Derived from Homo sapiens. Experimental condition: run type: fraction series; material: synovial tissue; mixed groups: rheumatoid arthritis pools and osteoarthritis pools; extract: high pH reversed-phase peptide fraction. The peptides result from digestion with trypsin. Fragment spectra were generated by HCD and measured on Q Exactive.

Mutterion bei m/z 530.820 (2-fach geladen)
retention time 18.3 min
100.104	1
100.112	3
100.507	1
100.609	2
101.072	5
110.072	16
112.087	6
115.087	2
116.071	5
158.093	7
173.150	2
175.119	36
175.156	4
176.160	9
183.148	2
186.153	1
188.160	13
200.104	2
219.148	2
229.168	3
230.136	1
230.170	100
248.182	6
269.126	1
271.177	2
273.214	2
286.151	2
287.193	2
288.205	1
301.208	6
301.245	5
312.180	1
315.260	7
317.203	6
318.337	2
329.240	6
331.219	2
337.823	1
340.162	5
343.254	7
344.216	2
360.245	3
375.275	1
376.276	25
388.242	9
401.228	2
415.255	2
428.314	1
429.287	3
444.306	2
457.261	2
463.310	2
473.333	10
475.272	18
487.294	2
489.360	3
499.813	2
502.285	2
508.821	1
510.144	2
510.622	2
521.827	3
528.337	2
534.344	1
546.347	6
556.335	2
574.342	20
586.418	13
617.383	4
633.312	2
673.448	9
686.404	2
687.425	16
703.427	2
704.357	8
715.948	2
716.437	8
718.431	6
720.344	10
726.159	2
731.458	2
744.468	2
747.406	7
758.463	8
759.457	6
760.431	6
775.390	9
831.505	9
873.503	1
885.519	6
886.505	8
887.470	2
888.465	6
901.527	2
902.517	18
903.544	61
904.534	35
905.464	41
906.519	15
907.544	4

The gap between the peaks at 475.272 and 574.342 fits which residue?
The step is 99.070; valine (V) has residue mass 99.068 and matches it.

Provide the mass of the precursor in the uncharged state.
The m/z less the proton mass (1.00728), all multiplied by 2, is 1059.625 Da.

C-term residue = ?
Arginine [R].

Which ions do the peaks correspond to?
101.07 is Imm-Q; 112.09 is Imm-R-NH3; 158.09 is y1-NH3; 175.12 is y1; 230.17 is cleaved tag; 273.21 is a1; 286.15 is y2-NH3; 301.21 is b1; 360.25 is a2; 388.24 is b2; 457.26 is b3-H2O; 475.27 is b3; 546.35 is a4; 556.34 is b4-H2O; 574.34 is b4; 687.43 is b5; 758.46 is b6; 760.43 is y7

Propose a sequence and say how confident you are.
- (tmt)-ASSVLAQR: 99%

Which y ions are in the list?
y1 and y7.

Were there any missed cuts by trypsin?
No site was missed.

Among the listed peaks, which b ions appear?
b1, b2, b3, b4, b5 and b6.

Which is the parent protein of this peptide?
Etoposide-induced protein 2.4 homolog (EI24, O14681), residues 45 to 52.